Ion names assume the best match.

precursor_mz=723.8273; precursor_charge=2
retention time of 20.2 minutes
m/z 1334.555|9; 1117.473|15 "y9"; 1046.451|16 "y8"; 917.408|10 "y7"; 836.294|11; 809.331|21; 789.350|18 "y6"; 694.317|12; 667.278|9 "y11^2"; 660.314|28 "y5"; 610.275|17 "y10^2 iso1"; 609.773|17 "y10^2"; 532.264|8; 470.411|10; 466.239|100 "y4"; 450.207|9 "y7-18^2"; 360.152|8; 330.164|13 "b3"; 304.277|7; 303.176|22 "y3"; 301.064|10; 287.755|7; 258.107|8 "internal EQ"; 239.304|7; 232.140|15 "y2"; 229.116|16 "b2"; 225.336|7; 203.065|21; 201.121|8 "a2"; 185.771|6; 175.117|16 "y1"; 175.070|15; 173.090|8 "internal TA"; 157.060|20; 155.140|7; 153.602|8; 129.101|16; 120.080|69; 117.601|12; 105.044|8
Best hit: IDTAEQEH[Carbamidomethyl]YAGR (75%)

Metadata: The sample was sourced from Nitrospira moscoviensis. Sample conditions: run type: fraction series; strain: M-1; genome: NZ_CP011801.1; material: cells; medium: NOB mineral salts medium with nitrite; setting: membrane bioreactor, steady state; extract: soluble protein fraction, high pH reversed-phase fractionated; fraction: high pH fraction 1. Peptides were produced with trypsin as the protease. The instrument was Q Exactive.